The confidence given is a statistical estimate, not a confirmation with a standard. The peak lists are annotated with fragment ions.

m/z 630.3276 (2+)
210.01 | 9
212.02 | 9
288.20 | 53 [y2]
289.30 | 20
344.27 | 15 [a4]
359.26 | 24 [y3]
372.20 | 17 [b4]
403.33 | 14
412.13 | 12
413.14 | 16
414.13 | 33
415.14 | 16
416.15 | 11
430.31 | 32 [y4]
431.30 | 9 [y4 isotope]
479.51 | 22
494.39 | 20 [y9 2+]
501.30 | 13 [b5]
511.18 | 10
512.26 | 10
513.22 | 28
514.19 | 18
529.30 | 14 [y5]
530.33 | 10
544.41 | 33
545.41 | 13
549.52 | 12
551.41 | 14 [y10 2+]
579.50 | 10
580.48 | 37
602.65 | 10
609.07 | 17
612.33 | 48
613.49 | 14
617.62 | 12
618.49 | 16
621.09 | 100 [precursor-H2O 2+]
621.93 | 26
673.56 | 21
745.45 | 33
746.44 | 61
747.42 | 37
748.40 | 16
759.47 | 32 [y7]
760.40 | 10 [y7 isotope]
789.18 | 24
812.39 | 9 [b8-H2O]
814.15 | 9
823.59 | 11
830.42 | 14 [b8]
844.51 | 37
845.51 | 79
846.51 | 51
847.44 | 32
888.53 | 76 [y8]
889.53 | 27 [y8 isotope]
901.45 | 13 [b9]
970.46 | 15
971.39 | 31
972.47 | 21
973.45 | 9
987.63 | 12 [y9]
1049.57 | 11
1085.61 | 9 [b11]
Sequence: ASNVEETVAALR - very high
PTMs: none
Elemental formula: C52H90N16O20
Calculated monoisotopic mass: 1258.6517 Da
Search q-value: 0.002
Protein's organism: Chlamydomonas reinhardtii
Order not shown by the fragments: A1-S2, E6-T7

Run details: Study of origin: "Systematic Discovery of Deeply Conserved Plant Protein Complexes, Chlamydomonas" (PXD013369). Organism(s): Chlamydomonas reinhardtii. Recorded for this sample: run type: fraction series; strain: UTEX 2337 (cell wall-less); material: whole cells; extract: nuclear extract (CelLytic PN kit); method: size exclusion fractionation (BioSep-SEC-s4000), Orbitrap Fusion; fraction: 34. The peptides come from proteins digested with trypsin. Expect fragment mass errors of up to 0.5 m/z.